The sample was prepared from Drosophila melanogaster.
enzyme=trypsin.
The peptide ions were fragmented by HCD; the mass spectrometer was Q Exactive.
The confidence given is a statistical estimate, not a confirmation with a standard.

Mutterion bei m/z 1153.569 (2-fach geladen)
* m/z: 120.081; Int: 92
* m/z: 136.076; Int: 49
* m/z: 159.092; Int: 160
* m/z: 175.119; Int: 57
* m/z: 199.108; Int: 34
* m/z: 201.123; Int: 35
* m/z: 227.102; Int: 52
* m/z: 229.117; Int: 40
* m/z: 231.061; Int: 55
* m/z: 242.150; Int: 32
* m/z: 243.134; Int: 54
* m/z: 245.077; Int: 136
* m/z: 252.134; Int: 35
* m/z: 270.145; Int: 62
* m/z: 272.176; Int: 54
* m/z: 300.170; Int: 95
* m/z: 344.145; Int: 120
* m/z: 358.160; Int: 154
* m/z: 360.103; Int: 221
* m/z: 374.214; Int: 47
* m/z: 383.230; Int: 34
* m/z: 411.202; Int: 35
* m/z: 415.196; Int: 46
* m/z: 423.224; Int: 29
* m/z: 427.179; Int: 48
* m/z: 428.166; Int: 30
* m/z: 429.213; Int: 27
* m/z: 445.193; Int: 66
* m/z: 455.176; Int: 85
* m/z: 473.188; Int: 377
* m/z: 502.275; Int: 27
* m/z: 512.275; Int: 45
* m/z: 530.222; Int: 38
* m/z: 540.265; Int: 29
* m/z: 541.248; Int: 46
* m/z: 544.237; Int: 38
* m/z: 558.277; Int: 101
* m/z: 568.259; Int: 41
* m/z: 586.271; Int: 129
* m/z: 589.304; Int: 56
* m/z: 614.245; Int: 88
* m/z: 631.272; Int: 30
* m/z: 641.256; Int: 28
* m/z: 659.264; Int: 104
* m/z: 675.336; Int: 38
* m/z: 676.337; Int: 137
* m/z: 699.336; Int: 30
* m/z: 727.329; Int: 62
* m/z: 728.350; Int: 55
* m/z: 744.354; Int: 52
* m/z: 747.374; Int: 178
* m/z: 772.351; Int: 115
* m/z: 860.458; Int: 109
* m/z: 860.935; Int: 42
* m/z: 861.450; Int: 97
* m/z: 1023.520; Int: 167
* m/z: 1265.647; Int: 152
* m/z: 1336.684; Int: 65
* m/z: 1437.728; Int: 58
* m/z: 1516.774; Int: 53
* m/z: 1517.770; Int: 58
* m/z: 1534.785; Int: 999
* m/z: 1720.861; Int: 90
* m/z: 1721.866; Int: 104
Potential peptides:
1) LDDELWPTALEYLASSQGAAR: 99%
Chemical formula: C102H156N26O35
Bond coverage: 16 of 20
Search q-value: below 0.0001
Organism: Drosophila melanogaster
Neutral mass: 2305.123 Da
Order taken from the database: L1-D2, L10-E11, G18-A20
Interpreted peaks:
  175.119 y1
  374.214 y4
  502.275 y5
  589.304 y6
  676.337 y7
  747.374 y8
  860.458 y9
  1023.520 y10
  1265.647 y12
  1336.684 y13
  1437.728 y14
  1534.785 y15
  1720.861 y16
  860.935 y16(2+)
  229.117 b2
  344.145 b3
  473.188 b4
  586.271 b5
  772.351 b6
  300.170 y3-17
  1516.774 y15-18
  1517.770 y15-17
  455.176 b4-18
  568.259 b5-18
  201.123 a2
  445.193 a4
  558.277 a5
  744.354 a6
  199.108 int. PT
  231.061 int. DD
  243.134 int. EL
  245.077 int. DE
  252.134 int. PTA-18
  270.145 int. PTA
  358.160 int. DEL
  360.103 int. DDE
  383.230 int. PTAL
  411.202 int. ELW-18
  429.213 int. ELW
  512.275 int. PTALE
  544.237 int. DELW
  675.336 int. PTALEY
  136.076 Y immonium
  159.092 W immonium
  1721.866 y16 M+1